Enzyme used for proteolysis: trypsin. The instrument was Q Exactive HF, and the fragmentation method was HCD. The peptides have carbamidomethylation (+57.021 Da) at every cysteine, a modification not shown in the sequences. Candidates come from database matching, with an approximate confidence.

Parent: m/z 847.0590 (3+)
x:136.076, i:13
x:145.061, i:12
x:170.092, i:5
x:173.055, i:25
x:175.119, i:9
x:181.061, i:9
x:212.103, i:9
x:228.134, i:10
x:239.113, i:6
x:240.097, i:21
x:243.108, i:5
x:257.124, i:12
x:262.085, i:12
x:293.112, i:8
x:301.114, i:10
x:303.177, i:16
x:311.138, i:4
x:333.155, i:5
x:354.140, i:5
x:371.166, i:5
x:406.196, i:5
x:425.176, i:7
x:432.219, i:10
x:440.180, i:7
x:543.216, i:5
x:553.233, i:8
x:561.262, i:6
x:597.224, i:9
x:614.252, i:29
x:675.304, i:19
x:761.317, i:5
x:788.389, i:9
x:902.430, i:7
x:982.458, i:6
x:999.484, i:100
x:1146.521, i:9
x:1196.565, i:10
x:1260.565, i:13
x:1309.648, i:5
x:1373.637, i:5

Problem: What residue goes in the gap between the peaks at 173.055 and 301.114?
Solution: A residue mass of 128.059, that of glutamine (Q), matches the observed gap of 128.059.

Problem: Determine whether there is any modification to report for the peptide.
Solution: Yes, as follows: carbamylation on the N-terminus and oxidation on M12.

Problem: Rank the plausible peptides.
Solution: (carb)-EQQNAFYEILNM(ox)PNLNEEQR 90%

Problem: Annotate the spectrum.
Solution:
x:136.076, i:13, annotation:immonium Y
x:145.061, i:12, annotation:a1
x:170.092, i:5, annotation:?
x:173.055, i:25, annotation:b1
x:175.119, i:9, annotation:y1
x:181.061, i:9, annotation:?
x:212.103, i:9, annotation:int. PN
x:228.134, i:10, annotation:int. LN
x:239.113, i:6, annotation:?
x:240.097, i:21, annotation:?
x:243.108, i:5, annotation:int. QN
x:257.124, i:12, annotation:int. QQ
x:262.085, i:12, annotation:int. NM(ox)
x:293.112, i:8, annotation:int. YE
x:301.114, i:10, annotation:b2
x:303.177, i:16, annotation:y2
x:311.138, i:4, annotation:int. FY
x:333.155, i:5, annotation:int. NAF
x:354.140, i:5, annotation:?
x:371.166, i:5, annotation:int. QQN
x:406.196, i:5, annotation:int. YEI
x:425.176, i:7, annotation:?
x:432.219, i:10, annotation:y3
x:440.180, i:7, annotation:int. FYE
x:543.216, i:5, annotation:b4
x:553.233, i:8, annotation:?
x:561.262, i:6, annotation:y4
x:597.224, i:9, annotation:b5-NH3
x:614.252, i:29, annotation:b5
x:675.304, i:19, annotation:y5
x:761.317, i:5, annotation:b6
x:788.389, i:9, annotation:y6
x:902.430, i:7, annotation:y7
x:982.458, i:6, annotation:y8-NH3
x:999.484, i:100, annotation:y8
x:1146.521, i:9, annotation:y9
x:1196.565, i:10, annotation:y10-CH4SO
x:1260.565, i:13, annotation:y10
x:1309.648, i:5, annotation:y11-CH4SO
x:1373.637, i:5, annotation:y11